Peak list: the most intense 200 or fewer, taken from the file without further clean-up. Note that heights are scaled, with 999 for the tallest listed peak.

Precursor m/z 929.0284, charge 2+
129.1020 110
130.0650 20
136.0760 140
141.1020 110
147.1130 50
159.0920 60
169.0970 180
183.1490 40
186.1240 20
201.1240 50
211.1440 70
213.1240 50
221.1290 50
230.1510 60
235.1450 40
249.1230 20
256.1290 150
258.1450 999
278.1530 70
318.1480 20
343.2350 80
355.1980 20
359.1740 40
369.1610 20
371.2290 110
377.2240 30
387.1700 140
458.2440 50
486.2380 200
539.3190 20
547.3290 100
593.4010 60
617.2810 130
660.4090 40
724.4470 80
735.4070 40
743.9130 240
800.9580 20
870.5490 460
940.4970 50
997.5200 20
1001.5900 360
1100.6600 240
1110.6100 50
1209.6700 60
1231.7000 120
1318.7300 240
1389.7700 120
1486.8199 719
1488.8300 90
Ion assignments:
m/z 147.1130: y1 +K
m/z 278.1530: y2 +M
m/z 377.2240: y3 +V
m/z 547.3290: y5 +GL
m/z 660.4090: y6 +L
m/z 870.5490: y8 +PL
m/z 1001.5900: y9 +M
m/z 1100.6600: y10 +V
m/z 1231.7000: y11 +M
m/z 1318.7300: y12 +S
m/z 1389.7700: y13 +A
m/z 1486.8199: y14 +P
m/z 743.9130: y14^2
m/z 258.1450: b3 +SGL
m/z 371.2290: b4 +L
m/z 539.3190: b6 +PA
m/z 129.1020: y1-H2O
m/z 735.4070: y14-NH3^2
m/z 230.1510: a3
m/z 343.2350: a4
m/z 141.1020: int PA-CO
m/z 169.0970: int PA
m/z 183.1490: int LP-CO
m/z 211.1440: int LP
m/z 256.1290: int PAS
m/z 318.1480: int SMV
m/z 387.1700: int PASM
m/z 486.2380: int PASMV
m/z 593.4010: int PLLGLV
m/z 617.2810: int PASMVM
Suggested sequence: SGLLPASMVMPLLGLVMK
Est. probability: 99%
Elemental formula: C84H149N19O21S3
Mass error: +4.6 ppm
Bonds covered: 13 of 17
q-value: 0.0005
Protein match: Dolichol kinase (Dolk, Q8R2Y3)
Location: 77-94
Precursor neutral mass: 1856.042 Da
Cleavage: one end was not made by the enzyme
Order not shown by the fragments: S1-L3, P11-L12, G14-L15

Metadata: Taxonomy: Mus musculus. Conditions of this sample: material: brain. For digestion, trypsin was used. Instrument used: Q Exactive.